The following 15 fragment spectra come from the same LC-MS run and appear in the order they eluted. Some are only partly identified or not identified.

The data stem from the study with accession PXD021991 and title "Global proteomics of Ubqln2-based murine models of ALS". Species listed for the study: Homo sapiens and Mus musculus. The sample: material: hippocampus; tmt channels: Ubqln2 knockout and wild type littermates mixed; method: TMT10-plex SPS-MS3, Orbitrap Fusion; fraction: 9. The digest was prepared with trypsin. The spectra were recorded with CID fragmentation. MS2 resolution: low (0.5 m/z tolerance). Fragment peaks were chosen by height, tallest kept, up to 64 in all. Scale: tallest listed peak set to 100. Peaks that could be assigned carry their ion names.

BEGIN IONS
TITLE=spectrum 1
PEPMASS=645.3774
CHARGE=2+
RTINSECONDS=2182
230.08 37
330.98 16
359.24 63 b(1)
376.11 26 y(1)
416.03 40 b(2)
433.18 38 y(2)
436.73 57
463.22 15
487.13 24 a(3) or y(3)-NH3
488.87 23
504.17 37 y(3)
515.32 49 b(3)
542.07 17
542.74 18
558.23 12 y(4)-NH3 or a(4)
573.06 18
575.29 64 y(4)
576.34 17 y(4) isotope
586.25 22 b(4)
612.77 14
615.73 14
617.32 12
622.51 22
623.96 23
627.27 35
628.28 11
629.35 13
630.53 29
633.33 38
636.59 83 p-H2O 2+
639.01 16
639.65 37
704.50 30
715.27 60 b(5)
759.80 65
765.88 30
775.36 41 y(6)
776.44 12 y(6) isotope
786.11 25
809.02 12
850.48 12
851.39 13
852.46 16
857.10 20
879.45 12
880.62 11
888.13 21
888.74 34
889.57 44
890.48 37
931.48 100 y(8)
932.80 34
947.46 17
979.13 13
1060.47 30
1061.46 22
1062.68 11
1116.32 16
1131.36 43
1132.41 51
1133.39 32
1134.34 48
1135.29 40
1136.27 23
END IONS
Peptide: (tmt)-Q(deam)GVAEAAGK(tmt)
Estimated probability: 0.99
Mods: a TMT 6/10/11-plex tag on the N-terminus, deamidation on Q1 and a TMT 6/10/11-plex tag on K9; Precursor mass error: +0.8 ppm; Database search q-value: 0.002; Order not shown by the fragments: none

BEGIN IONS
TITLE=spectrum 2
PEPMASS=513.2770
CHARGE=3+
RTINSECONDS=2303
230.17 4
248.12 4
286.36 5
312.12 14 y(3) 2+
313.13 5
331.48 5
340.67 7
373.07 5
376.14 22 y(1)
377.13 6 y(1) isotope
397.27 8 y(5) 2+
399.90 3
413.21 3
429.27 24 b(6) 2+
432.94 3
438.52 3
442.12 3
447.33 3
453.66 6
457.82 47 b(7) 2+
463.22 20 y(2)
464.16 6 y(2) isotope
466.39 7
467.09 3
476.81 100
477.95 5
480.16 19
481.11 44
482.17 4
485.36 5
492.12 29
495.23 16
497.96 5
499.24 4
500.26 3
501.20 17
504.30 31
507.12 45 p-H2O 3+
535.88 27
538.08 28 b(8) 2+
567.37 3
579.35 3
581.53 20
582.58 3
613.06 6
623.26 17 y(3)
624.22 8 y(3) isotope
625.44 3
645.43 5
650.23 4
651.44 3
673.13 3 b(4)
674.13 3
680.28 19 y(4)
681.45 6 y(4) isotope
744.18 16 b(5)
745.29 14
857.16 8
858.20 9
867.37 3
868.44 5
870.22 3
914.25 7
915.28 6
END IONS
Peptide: (tmt)-QDEAALGC(cam)SK(tmt) picked at isotope +1
Estimated probability: 0.99
Mods: a TMT 6/10/11-plex tag on the N-terminus, carbamidomethylation on C8 and a TMT 6/10/11-plex tag on K10; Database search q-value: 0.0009; Order not shown by the fragments: Q1-A4

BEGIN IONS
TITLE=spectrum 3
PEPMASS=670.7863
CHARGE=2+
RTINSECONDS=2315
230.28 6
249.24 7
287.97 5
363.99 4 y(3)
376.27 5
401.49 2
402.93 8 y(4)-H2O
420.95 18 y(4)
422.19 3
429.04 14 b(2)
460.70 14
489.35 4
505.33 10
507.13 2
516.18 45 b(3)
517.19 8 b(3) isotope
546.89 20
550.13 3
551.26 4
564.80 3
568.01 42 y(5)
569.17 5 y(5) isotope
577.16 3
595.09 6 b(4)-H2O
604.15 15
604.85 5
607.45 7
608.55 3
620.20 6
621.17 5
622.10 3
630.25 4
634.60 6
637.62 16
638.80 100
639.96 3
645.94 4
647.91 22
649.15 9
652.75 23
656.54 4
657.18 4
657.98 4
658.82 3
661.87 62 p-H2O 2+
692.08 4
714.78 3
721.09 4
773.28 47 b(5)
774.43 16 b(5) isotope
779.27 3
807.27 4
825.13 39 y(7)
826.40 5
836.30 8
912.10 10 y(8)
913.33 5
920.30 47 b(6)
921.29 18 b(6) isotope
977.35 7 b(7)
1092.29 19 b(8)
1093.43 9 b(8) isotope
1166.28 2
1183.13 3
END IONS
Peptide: (tmt)-AQSPC(cam)FGDDD
Estimated probability: 0.99
Mods: a TMT 6/10/11-plex tag on the N-terminus and carbamidomethylation on C5; Precursor mass error: +2.0 ppm; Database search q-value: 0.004; Termini: one end was not made by the enzyme; Order not shown by the fragments: A1-Q2, P4-C5

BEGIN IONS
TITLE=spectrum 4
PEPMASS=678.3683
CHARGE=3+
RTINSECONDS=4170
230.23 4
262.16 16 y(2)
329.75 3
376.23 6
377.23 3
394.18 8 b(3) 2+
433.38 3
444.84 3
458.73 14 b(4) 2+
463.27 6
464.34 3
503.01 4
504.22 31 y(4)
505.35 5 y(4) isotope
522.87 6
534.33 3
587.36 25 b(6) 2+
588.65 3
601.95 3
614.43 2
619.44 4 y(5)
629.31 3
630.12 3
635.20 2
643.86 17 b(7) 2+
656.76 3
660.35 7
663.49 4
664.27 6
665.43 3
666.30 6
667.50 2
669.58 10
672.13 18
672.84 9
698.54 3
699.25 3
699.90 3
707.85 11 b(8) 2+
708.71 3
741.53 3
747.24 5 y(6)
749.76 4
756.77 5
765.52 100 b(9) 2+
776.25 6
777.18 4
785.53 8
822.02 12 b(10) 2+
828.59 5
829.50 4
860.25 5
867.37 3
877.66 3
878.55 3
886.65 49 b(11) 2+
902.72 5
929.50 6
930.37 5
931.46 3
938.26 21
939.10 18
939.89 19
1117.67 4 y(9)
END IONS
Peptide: (tmt)-AK(tmt)EEQELQDIQ(deam)SR
Estimated probability: 0.99
Mods: a TMT 6/10/11-plex tag on the N-terminus, a TMT 6/10/11-plex tag on K2 and deamidation on Q11; Precursor mass error: -0.6 ppm; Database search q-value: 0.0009; Order not shown by the fragments: A1-E3, Q5-E6, S12-R13

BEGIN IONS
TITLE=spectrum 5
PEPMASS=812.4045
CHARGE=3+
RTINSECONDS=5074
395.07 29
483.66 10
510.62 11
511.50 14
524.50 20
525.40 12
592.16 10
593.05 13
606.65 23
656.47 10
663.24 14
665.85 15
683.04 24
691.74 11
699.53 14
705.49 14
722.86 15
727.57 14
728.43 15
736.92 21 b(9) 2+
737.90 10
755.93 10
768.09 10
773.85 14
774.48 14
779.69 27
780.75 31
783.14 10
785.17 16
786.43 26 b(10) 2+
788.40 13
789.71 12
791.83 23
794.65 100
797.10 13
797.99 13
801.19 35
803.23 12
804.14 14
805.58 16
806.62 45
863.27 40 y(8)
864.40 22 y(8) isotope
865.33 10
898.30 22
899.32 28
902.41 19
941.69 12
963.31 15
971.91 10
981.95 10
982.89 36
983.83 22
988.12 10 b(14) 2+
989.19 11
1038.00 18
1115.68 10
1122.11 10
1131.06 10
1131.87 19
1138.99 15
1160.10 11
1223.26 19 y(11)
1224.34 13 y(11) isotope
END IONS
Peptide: (tmt)-K(tmt)SDAGMYTC(cam)VGTNMVGER picked at isotope +1
Estimated probability: 0.99
Mods: a TMT 6/10/11-plex tag on the N-terminus, a TMT 6/10/11-plex tag on K1 and carbamidomethylation on C9; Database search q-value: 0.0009; Order not shown by the fragments: K1-Y7, T8-C9, G11-M14, V15-R18

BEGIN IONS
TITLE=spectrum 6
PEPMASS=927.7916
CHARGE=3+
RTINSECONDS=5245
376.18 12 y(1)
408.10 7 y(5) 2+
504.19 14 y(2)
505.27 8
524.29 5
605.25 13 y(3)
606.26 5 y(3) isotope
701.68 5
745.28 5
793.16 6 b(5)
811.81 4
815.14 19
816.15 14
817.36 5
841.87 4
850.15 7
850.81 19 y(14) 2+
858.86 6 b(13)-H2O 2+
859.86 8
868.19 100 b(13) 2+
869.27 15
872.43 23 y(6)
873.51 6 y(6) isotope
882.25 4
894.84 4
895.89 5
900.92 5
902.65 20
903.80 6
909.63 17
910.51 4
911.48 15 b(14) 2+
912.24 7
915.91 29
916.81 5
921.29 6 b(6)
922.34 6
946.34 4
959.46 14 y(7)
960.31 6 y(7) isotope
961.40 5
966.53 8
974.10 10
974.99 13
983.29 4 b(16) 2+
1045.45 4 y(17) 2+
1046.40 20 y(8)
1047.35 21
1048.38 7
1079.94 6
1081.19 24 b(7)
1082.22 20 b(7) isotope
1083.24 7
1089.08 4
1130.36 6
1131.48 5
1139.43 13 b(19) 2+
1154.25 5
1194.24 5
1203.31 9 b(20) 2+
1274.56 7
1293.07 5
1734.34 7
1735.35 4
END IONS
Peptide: (tmt)-MNC(cam)GTQC(cam)PNSQNLSSGPLTQK(tmt) picked at isotope +1
Estimated probability: 0.85
Runners-up: (tmt)-MNC(cam)GTQC(cam)PNSQN(deam)LSSGPLTQK(tmt) - 0.05
The extra dalton could be deamidation or an isotope peak.
Mods: a TMT 6/10/11-plex tag on the N-terminus, carbamidomethylation on C3, carbamidomethylation on C7 and a TMT 6/10/11-plex tag on K21; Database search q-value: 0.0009; Order not shown by the fragments: M1-G4, P8-L13, P17-L18

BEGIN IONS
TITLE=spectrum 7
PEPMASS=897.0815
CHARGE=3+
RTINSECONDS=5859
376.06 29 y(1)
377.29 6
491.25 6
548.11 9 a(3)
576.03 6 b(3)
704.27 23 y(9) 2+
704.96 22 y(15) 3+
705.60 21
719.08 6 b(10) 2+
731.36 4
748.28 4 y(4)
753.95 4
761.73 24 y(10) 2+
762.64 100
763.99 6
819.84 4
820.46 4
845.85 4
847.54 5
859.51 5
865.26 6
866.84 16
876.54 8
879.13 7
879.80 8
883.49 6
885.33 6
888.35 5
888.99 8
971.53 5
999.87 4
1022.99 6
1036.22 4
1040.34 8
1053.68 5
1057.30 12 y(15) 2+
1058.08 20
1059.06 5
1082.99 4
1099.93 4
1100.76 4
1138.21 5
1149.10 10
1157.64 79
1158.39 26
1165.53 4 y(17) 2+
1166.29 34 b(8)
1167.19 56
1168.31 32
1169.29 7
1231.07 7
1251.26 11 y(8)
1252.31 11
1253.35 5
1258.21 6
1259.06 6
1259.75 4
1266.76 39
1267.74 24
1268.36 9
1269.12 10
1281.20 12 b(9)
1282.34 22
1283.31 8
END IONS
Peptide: (tmt)-EGC(cam)PFC(cam)ADDRPC(cam)FVQEDK(tmt) picked at isotope +1
Estimated probability: 0.99
Mods: a TMT 6/10/11-plex tag on the N-terminus, carbamidomethylation on C3, carbamidomethylation on C6, carbamidomethylation on C12 and a TMT 6/10/11-plex tag on K18; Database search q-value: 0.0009; Order not shown by the fragments: G2-C3, P4-D8, P11-V14, Q15-D17

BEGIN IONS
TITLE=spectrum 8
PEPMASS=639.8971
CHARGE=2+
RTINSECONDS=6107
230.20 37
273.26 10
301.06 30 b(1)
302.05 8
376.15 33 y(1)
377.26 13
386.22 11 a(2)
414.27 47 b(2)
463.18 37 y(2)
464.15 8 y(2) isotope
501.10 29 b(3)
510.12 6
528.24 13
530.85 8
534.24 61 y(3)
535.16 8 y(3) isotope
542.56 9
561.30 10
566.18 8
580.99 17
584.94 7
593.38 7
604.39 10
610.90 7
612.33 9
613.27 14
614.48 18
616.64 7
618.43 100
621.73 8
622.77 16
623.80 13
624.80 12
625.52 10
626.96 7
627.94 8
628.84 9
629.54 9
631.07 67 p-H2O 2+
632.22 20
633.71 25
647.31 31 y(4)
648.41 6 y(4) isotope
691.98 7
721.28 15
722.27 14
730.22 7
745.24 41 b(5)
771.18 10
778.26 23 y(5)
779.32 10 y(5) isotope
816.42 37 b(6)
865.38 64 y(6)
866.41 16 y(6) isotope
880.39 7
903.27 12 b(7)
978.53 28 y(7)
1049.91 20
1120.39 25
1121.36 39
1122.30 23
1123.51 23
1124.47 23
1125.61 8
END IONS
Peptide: (tmt)-AISMLASK(tmt)
Estimated probability: 0.99
Mods: a TMT 6/10/11-plex tag on the N-terminus and a TMT 6/10/11-plex tag on K8; Precursor mass error: +1.1 ppm; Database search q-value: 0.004; Termini: one end was not made by the enzyme; Order not shown by the fragments: none

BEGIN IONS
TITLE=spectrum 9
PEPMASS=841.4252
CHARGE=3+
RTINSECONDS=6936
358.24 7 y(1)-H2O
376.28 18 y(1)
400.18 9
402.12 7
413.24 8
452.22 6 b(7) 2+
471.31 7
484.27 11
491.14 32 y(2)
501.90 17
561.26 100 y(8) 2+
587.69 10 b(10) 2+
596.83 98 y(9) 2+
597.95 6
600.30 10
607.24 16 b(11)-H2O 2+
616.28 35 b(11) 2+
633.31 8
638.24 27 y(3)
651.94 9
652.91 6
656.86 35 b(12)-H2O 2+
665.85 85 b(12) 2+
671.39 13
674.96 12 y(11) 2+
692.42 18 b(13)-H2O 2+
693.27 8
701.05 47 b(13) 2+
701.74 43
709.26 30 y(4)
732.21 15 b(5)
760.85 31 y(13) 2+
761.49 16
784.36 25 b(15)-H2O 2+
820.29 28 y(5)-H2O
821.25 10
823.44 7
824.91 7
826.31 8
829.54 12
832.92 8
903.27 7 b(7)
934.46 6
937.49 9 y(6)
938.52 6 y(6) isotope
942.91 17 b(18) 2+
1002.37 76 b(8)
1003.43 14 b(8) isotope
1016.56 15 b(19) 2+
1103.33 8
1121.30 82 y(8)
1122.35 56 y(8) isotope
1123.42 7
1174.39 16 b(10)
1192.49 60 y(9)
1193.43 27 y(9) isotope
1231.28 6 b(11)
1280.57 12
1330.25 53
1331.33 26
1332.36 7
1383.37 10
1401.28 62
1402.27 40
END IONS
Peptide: (tmt)-GC(cam)GEVNGVN(deam)GGVAPSVEAFDK(tmt)
Estimated probability: 0.90
Runners-up: (tmt)-GC(cam)GEVN(deam)GVNGGVAPSVEAFDK(tmt) - 0.05
The site of the modification is ambiguous.
Mods: a TMT 6/10/11-plex tag on the N-terminus, carbamidomethylation on C2, deamidation on N9 and a TMT 6/10/11-plex tag on K21; Precursor mass error: +0.5 ppm; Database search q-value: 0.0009; Order not shown by the fragments: G1-V5, N6-G7, N9-G10, P14-S15, V16-E17

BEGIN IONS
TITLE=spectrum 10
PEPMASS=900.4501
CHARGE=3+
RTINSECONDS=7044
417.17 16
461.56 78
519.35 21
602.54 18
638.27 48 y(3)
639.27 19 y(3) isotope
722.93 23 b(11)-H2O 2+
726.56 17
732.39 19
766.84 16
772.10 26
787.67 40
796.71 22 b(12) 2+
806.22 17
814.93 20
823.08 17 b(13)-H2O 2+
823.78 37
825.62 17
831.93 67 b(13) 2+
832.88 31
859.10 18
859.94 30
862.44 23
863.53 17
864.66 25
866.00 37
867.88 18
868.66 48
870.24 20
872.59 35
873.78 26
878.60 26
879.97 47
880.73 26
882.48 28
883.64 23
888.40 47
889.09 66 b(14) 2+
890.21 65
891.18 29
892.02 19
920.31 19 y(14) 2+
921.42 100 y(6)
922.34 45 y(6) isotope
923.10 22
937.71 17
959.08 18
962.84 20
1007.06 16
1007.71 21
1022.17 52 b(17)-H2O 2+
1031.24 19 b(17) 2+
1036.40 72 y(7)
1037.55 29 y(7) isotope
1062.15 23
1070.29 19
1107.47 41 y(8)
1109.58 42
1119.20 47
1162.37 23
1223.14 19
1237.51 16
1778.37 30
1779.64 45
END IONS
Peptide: (tmt)-EELNGSFLNQTEADPSVDM(ox)K(tmt) picked at isotope +1
Estimated probability: 0.90
Mods: a TMT 6/10/11-plex tag on the N-terminus, oxidation on M19 and a TMT 6/10/11-plex tag on K20; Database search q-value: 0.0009; Order not shown by the fragments: E1-S6, F7-E12, P15-V17, D18-K20

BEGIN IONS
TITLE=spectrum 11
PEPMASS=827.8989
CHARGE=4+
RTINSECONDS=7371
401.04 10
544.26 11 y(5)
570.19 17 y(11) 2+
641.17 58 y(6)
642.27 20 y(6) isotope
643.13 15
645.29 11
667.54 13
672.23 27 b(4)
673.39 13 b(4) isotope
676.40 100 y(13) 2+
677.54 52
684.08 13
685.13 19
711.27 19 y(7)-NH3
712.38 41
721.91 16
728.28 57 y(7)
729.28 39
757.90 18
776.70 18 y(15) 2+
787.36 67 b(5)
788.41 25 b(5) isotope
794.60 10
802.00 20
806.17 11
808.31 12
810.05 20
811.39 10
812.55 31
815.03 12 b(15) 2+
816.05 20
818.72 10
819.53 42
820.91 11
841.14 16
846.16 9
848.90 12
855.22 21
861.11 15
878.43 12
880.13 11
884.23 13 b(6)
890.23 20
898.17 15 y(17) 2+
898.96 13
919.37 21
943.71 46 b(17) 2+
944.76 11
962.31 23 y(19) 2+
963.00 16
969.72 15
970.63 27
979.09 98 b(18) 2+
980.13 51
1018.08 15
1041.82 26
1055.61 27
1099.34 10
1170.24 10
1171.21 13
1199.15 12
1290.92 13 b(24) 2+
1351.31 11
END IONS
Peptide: (tmt)-LETVDPGGGGSWGADQEAPDPNSLSPSPQGR picked at isotope +1
Estimated probability: 0.90
Mods: a TMT 6/10/11-plex tag on the N-terminus; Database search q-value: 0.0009; Order not shown by the fragments: L1-V4, G7-W12, G13-A14, P19-D20, P21-L24, S27-R31

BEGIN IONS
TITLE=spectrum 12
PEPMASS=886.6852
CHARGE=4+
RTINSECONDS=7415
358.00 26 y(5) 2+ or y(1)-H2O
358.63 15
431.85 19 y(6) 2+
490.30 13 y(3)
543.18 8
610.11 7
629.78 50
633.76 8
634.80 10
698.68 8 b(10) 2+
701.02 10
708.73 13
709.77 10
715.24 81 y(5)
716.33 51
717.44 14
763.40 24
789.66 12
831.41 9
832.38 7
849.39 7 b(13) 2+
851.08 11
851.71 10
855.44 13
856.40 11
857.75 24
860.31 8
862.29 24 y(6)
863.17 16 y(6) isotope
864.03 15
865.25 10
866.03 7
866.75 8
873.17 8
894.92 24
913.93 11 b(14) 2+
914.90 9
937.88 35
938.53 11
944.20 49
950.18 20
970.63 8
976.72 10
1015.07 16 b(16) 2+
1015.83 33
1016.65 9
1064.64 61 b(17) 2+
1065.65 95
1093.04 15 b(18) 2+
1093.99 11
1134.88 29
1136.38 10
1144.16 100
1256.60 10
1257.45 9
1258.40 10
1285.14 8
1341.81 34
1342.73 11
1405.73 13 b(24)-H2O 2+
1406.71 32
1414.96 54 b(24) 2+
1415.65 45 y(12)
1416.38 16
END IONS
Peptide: (tmt)-GELEHSQQEEDGEEAMVGTPQGLFPQGGK(tmt) picked at isotope +1
Estimated probability: 0.80
Runners-up: (tmt)-GELEHSQQEEDGEEAMVGTPQ(deam)GLFPQGGK(tmt) - 0.05
The extra dalton could be deamidation or an isotope peak.

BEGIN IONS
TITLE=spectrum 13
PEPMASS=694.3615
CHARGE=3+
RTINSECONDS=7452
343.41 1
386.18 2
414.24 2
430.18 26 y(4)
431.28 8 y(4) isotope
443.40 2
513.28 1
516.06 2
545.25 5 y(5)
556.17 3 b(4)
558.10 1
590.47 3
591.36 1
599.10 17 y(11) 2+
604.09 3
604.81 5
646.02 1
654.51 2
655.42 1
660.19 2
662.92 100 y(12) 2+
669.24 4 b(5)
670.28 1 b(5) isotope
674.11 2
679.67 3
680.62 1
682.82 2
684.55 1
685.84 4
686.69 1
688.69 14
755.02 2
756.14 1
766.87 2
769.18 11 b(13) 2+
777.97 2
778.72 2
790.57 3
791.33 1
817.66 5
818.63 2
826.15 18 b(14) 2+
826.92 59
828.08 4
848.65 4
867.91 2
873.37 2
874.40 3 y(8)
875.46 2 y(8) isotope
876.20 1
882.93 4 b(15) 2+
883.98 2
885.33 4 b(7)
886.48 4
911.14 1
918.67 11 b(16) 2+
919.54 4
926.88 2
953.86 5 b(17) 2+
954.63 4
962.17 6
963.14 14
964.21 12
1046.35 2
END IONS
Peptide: (tmt)-GVGIISEGNETVEDIAAR and a sodium ion in place of a proton (+21.982 Da), position not fixed by the fragments
Estimated probability: 0.90

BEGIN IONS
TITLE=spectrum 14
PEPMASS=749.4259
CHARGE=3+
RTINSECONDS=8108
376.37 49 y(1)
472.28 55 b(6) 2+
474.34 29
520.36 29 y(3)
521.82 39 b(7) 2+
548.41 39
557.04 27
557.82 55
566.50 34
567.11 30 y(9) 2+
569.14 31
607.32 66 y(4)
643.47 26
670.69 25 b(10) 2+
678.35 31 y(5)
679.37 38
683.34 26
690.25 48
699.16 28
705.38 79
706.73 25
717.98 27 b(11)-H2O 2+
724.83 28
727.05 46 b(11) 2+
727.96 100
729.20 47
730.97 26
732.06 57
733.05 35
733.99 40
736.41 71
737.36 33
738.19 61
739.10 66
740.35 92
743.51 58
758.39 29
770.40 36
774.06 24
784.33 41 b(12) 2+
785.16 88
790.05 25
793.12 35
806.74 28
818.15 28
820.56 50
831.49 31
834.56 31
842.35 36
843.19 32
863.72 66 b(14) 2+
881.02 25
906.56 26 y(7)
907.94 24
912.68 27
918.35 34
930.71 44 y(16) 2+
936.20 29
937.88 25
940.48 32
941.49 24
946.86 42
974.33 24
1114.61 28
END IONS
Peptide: (tmt)-RPLFAEVAPELDASGSK(tmt) picked at isotope +1
Estimated probability: 0.99
Mods: a TMT 6/10/11-plex tag on the N-terminus and a TMT 6/10/11-plex tag on K17; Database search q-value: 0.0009; Order not shown by the fragments: P2-E6, P9-E10, G15-S16

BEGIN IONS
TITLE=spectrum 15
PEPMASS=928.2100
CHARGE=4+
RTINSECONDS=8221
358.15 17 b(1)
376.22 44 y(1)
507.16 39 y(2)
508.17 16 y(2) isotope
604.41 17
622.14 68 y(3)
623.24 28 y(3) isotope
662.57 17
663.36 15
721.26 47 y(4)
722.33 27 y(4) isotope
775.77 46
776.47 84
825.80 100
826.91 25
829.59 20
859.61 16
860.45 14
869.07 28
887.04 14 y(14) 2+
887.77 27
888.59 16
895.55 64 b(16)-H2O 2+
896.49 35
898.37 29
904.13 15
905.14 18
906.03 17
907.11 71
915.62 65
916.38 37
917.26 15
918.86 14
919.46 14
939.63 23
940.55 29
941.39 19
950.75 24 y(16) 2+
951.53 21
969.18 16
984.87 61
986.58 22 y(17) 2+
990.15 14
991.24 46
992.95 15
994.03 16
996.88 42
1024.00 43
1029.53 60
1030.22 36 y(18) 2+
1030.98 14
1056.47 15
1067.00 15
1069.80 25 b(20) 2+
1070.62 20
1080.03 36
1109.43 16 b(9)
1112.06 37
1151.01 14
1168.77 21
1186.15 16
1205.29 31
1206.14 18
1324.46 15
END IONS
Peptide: (tmt)-QPPSAQTGLDVQVVSAAGDSGTMSQDTEVDMK(tmt) picked at isotope +2
Estimated probability: 0.80
Runners-up: (tmt)-QPPSAQTGLDVQ(deam)VVSAAGDSGTMSQDTEVDMK(tmt) picked at isotope +1 - 0.15
The extra dalton could be deamidation or an isotope peak.